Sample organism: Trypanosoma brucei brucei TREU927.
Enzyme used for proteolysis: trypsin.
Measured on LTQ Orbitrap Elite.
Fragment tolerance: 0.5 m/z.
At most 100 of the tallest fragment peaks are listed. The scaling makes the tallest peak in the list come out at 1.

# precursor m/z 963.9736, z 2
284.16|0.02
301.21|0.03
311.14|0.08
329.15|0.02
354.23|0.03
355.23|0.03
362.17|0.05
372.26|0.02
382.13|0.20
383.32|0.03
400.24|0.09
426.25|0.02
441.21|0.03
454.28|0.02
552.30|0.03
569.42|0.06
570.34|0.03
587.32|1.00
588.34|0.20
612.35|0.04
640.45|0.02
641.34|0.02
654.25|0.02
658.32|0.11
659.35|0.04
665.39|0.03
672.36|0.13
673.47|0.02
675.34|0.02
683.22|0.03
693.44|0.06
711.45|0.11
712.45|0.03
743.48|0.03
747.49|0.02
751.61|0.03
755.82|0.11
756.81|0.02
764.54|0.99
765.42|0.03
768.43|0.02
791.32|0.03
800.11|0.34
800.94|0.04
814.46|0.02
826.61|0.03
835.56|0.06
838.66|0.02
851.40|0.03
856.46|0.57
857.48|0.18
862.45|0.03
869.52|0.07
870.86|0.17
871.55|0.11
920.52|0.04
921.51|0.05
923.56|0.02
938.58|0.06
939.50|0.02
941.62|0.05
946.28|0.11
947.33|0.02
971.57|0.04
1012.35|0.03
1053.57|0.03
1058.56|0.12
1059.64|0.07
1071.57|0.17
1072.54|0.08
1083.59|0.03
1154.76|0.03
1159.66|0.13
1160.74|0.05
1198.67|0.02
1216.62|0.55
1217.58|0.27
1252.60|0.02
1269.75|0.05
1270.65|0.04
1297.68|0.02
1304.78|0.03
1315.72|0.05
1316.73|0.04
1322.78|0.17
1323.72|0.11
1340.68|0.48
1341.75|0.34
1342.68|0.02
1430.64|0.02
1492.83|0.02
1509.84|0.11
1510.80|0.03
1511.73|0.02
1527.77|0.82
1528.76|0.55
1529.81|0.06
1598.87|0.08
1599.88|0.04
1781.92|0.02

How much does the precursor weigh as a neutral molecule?
(m/z − 1.00728) × 2 = 1925.933 Da.

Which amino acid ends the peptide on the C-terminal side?
Lysine, symbol K.

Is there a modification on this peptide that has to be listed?
The answer is no.

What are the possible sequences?
#1 SVAAAPDVGTSDPTAPQNTK (prob. 99%)

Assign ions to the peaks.
362.17 = y3, 587.32 = y5, 658.32 = y6, 856.46 = y8, 971.57 = y9, 1058.56 = y10, 1159.66 = y11, 1216.62 = y12, 1315.72 = y13, 1527.77 = y15, 764.54 = y15^2, 1598.87 = y16, 800.11 = y16^2, 835.56 = y17^2, 870.86 = y18^2, 920.52 = y19^2, 329.15 = b4, 400.24 = b5, 612.35 = b7, 711.45 = b8, 768.43 = b9, 869.52 = b10, 1071.57 = b12, 1269.75 = b14, 1340.68 = b15, 569.42 = y5-18, 640.45 = y6-18, 1198.67 = y12-18, 1297.68 = y13-18, 1509.84 = y15-18, 311.14 = b4-18, 382.13 = b5-18, 693.44 = b8-18, 851.40 = b10-18, 938.58 = b11-18, 1053.57 = b12-18, 1322.78 = b15-18, 301.21 = a4, 372.26 = a5, 383.32 = b5-18 iso1, 588.34 = y5 iso1, 659.35 = y6 iso1, 712.45 = b8 iso1, 857.48 = y8 iso1, 939.50 = b11-18 iso1, 1059.64 = y10 iso1, 1072.54 = b12 iso1, 1160.74 = y11 iso1, 1217.58 = y12 iso1, 1270.65 = b14 iso1, 1316.73 = y13 iso1, 1323.72 = b15-18 iso1, 1341.75 = b15 iso1, 1528.76 = y15 iso1, 1599.88 = y16 iso1

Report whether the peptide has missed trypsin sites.
None present.